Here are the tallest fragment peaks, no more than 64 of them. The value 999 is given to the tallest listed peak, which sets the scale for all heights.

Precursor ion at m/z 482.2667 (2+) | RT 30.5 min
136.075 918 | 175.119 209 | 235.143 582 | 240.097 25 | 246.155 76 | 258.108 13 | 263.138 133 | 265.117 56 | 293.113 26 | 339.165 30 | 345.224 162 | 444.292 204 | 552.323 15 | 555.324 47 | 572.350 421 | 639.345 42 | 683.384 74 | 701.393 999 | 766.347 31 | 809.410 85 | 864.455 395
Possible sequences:
1) VYEQVVAR (almost certain, 99%)
Modified residues: none
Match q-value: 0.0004
Neutral mass: 962.519 Da
Stretches of unproven order: none
Peak annotations: 136.075: immonium Y, 175.119: y1, 235.143: a2, 240.097: internal EQ-H2O, 246.155: y2, 258.108: internal EQ, 263.138: b2, 265.117: internal YE-CO, 293.113: internal YE, 345.224: y3, 444.292: y4, 555.324: y5-NH3, 572.350: y5, 683.384: y6-H2O, 701.393: y6, 864.455: y7

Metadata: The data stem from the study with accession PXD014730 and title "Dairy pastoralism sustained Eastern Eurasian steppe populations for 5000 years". Ancient dental calculus from individuals at archaeological sites in the Eastern Eurasian steppe was analysed by shotgun proteomics to detect dietary milk proteins. The aim was to date the onset of ruminant and horse dairying across about 5000 years. Conditions of this sample: organism: Homo sapiens (ancient); material: dental calculus; extract: demineralized, SP3 protein extraction. Digestion of the proteins employed trypsin. Mass spectrometer used: Q Exactive.